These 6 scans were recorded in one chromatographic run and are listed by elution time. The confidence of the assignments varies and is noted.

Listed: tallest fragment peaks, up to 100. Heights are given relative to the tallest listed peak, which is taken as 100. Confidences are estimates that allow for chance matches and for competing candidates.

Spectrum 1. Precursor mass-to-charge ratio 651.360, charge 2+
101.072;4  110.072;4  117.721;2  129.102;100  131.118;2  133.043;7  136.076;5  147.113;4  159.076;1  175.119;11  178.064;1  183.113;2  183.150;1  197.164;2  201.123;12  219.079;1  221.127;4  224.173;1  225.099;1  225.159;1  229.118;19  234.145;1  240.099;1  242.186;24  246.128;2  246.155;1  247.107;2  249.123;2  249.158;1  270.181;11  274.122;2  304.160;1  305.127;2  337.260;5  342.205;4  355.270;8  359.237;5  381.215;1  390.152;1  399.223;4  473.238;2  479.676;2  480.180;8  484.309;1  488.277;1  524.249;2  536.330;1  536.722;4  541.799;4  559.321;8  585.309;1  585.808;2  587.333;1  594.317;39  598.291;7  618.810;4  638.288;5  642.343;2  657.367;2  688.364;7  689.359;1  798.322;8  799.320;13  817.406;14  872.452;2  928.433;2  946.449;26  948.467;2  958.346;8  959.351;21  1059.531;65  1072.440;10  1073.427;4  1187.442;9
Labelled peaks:
- y1, 175.119
- y2, 246.155
- y3, 359.237
- y4, 488.277
- y5, 559.321
- y6, 688.364
- y7, 817.406
- y8, 946.449
- y9, 1059.531
- y10 2+, 594.317
- b2, 242.186
- b3, 355.270
- b4, 484.309
- y8-H2O, 928.433
- y10-H2O 2+, 585.309
- y10-NH3 2+, 585.808
- b2-H2O, 224.173
- b2-NH3, 225.159
- b3-H2O, 337.260
- precursor-NH3 2+, 642.343
Best match: IKLEEEAEIAR isolated at M+1
Est. probability: 99%
Not ruled out: -
Mods: none
Theoretical neutral mass: 1299.7034 Da
Cleavages seen: 10 of 10

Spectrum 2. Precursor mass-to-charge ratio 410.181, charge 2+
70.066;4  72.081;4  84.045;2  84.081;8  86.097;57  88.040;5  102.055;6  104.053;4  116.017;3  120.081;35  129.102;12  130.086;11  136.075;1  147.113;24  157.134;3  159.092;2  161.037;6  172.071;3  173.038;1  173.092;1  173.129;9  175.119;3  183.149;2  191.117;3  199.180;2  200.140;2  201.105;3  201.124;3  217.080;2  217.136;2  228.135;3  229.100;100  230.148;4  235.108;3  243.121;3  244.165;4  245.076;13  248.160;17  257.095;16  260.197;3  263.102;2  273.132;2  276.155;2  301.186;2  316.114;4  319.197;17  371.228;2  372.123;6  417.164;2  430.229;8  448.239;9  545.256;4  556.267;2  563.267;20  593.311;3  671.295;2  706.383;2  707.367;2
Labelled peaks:
- y1, 147.113
- y2, 248.160
- y3, 319.197
- y4, 448.239
- y5, 563.267
- b2, 257.095
- b3, 372.123
- y1-H2O, 129.102
- y1-NH3, 130.086
- y2-H2O, 230.148
- y3-H2O, 301.186
- y4-H2O, 430.229
- y5-H2O, 545.256
- y5-H2O 2+, 273.132
- a1, 116.017
- a2, 229.100
- internal AT, 173.092
- internal DE-CO, 217.080
- internal DE, 245.076
- internal DEA, 316.114
- internal DEAT, 417.164
- E-H2O immonium, 84.045
- K-NH3 immonium, 84.081
- L/I immonium, 86.097
- D immonium, 88.040
- E immonium, 102.055
Best match: C(pyrocam)LDEATK
Est. probability: 75%
Not ruled out: -

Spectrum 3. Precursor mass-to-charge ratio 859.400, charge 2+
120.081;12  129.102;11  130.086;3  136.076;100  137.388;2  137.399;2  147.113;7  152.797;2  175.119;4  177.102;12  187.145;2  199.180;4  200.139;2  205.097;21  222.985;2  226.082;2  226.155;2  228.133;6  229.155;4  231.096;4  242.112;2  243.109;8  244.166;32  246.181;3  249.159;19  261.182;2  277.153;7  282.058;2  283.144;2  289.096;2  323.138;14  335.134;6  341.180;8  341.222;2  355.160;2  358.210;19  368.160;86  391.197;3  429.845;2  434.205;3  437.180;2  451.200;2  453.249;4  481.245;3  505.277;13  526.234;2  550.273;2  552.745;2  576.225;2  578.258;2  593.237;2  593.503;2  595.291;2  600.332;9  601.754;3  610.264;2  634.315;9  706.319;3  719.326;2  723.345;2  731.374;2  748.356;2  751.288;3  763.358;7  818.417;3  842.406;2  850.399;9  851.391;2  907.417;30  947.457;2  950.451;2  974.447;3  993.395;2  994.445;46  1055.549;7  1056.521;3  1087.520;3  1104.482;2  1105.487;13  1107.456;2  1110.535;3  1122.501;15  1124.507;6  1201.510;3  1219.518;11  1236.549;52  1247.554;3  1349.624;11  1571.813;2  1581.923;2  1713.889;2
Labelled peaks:
- y1, 147.113
- y2, 244.166
- y3, 358.210
- y4, 505.277
- y5, 634.315
- y6, 763.358
- y7, 850.399
- y8, 907.417
- y9, 994.445
- y10, 1122.501
- y11, 1236.549
- y12, 1349.624
- b2, 205.097
- b3, 368.160
- b4, 481.245
- b5, 595.291
- b6, 723.345
- y1-H2O, 129.102
- y1-NH3, 130.086
- y2-H2O, 226.155
- y3-NH3, 341.180
- y10-NH3, 1105.487
- y10-H2O 2+, 552.745
- y11-NH3, 1219.518
- y11-NH3 2+, 610.264
- b5-NH3, 578.258
- b6-NH3, 706.319
- a2, 177.102
- a4, 453.249
- internal IN-CO, 200.139
- internal IN, 228.133
- internal NQ, 243.109
- internal YI-CO, 249.159
- internal YI, 277.153
- internal YIN, 391.197
- F immonium, 120.081
- Y immonium, 136.076
Best match: GFYINQSGSEEFNPK isolated at M+1
Est. probability: 99%
Not ruled out: -
Mods: none
Theoretical neutral mass: 1715.7791 Da
Cleavages seen: 13 of 14

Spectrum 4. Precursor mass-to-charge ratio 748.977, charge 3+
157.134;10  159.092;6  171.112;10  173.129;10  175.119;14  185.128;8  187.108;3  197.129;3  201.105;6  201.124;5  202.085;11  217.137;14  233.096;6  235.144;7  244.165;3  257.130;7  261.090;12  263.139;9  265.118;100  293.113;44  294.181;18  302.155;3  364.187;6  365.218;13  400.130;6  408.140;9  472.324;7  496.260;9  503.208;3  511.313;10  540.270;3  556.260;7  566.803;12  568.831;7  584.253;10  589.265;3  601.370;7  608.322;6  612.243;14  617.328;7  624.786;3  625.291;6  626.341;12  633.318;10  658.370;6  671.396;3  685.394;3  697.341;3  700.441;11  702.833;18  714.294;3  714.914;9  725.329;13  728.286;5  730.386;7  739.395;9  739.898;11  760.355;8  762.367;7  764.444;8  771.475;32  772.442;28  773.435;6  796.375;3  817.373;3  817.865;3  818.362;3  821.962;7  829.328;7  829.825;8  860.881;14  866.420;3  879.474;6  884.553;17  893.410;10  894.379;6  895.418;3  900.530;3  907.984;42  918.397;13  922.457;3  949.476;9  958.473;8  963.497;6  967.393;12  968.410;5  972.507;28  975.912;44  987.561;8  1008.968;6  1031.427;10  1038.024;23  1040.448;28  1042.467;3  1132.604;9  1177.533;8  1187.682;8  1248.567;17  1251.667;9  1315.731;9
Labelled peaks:
- y2, 294.181
- y3, 365.218
- y4, 496.260
- y5, 633.318
- y6, 762.367
- y7, 893.410
- y9, 1177.533
- y9 2+, 589.265
- y10, 1248.567
- y10 2+, 624.786
- y12 2+, 702.833
- y13 2+, 760.355
- y14 2+, 817.373
- y15 2+, 860.881
- y16 2+, 918.397
- y17 2+, 975.912
- b2, 293.113
- b3, 408.140
- y17-NH3 2+, 967.393
- y18-H2O 2+, 1031.427
- a2, 265.118
- y10 2+ 13C, 625.291
Best match: YEDDSNN(deam)GVAHFMEHMAFK isolated at M+2
Est. probability: 85%
Not ruled out: -
Mods: deamidation on N7
Theoretical neutral mass: 2241.9096 Da
Cleavages seen: 14 of 18

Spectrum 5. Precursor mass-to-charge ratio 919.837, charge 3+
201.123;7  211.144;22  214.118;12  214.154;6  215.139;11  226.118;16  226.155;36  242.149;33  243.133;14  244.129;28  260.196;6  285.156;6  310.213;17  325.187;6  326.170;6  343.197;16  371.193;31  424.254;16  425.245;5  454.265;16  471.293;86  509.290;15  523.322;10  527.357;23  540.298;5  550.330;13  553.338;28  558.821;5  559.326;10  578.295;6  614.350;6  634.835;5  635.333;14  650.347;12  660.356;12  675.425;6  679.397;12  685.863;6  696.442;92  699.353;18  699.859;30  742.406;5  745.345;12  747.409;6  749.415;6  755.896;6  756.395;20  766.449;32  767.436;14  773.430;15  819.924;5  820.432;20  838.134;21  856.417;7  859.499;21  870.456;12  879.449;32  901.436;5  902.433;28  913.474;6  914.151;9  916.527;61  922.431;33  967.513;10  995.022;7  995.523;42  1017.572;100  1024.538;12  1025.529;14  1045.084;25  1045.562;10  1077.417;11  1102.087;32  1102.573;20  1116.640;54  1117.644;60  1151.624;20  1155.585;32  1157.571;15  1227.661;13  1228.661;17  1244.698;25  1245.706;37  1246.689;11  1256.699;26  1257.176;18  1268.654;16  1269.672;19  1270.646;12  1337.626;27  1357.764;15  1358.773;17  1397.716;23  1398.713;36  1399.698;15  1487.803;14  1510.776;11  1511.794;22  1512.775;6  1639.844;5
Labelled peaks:
- y2, 260.196
- y4, 471.293
- y6, 696.442
- y7, 859.499
- y8, 916.527
- y9, 1017.572
- y9 2+, 509.290
- y10, 1116.640
- y10 2+, 558.821
- y11, 1244.698
- y12, 1357.764
- y12 2+, 679.397
- y19 2+, 995.022
- b2, 244.129
- b4, 454.265
- b5, 553.338
- b7, 766.449
- b10, 967.513
- b11, 1024.538
- b12, 1155.585
- b12 2+, 578.295
- b13, 1268.654
- b13 2+, 634.835
- b14, 1397.716
- b14 2+, 699.353
- b15, 1510.776
- b15 2+, 755.896
- b16 2+, 819.924
- y11-NH3, 1227.661
- y11-NH3 2+, 614.350
- b2-H2O, 226.118
- b6-NH3, 650.347
- b6-H2O 2+, 325.187
- b7-NH3, 749.415
- internal VT, 201.123
- internal PI, 211.144
- internal VN, 214.118
- internal LQ-CO, 214.154
- internal LE-CO, 215.139
- internal PK, 226.155
- internal LQ, 242.149
- internal LE, 243.133
- internal PIV, 310.213
- internal DPI, 326.170
- internal ELQ, 371.193
- internal PIVN, 424.254
- internal PIVNV, 523.322
- internal PKPNI, 550.330
- y10 2+ 13C, 559.326
- b13 2+ 13C, 635.333
- b14 2+ 13C, 699.859
- b15 2+ 13C, 756.395
- b16 2+ 13C, 820.432
- y19 2+ 13C, 995.523
- y10 13C, 1117.644
- y11-NH3 13C, 1228.661
- y11 13C, 1245.706
- y12 13C, 1358.773
- b14 13C, 1398.713
Best match: KDPIVNVGGSGMLELQVTGYPKPNIK isolated at M+3
Est. probability: 99%
Not ruled out: -
Mods: none
Theoretical neutral mass: 2753.4786 Da
Cleavages seen: 17 of 25

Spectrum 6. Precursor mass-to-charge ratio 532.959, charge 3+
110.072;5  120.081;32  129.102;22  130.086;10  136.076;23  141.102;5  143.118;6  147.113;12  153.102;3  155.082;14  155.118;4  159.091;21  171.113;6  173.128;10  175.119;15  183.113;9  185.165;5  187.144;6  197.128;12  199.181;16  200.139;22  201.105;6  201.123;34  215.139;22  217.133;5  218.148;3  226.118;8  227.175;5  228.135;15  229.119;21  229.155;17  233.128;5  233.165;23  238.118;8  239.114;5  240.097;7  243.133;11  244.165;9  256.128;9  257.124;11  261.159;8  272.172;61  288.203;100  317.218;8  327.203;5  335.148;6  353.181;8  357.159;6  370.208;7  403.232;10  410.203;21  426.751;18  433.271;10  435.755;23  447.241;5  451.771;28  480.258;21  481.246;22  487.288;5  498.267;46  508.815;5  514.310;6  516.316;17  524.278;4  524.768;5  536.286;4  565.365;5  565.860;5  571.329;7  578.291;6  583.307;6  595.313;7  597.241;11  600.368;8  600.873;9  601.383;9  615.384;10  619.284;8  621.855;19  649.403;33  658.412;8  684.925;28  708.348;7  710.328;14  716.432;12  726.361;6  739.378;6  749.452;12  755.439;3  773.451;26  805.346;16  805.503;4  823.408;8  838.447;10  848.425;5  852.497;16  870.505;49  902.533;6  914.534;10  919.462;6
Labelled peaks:
- y1, 175.119
- y2, 288.203
- y3, 403.232
- y4, 516.316
- y5, 615.384
- y6, 716.432
- y7, 773.451
- y8, 870.505
- y8 2+, 435.755
- b2, 257.124
- b3, 370.208
- b5, 498.267
- b6, 595.313
- b7, 726.361
- b8, 823.408
- y7-H2O, 755.439
- y8-H2O, 852.497
- y8-H2O 2+, 426.751
- b2-H2O, 239.114
- b2-NH3, 240.097
- b3-NH3, 353.181
- b4-NH3, 410.203
- b5-H2O, 480.258
- b5-NH3, 481.246
- b6-NH3, 578.291
- b7-H2O, 708.348
- internal GAP, 226.118
- internal PGT-H2O, 238.118
- internal PGT, 256.128
- internal GAPM, 357.159
- internal PGTVID, 583.307
Best match: QQIGAPMPGTVIDIR isolated at M+1
Est. probability: 99%
Not ruled out: -
Mods: none
Theoretical neutral mass: 1594.8501 Da
Cleavages seen: 12 of 14

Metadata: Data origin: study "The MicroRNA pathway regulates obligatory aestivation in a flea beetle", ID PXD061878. The sample was taken from Psylliodes chrysocephalus. The study asks whether the microRNA pathway regulates obligatory summer dormancy (aestivation) in the cabbage stem flea beetle. Female adults fed dsRNA against Dicer-1 and Drosha, or control dsRNA against GFP, were sampled before aestivation (5 days) and during aestivation (15 days), with controls also at 30 days. Whole-body proteomes were compared by label-free quantification. The sample: material: whole body, adult females (pool of 4). Protein digestion was performed with trypsin. Setup: Q Exactive, HCD.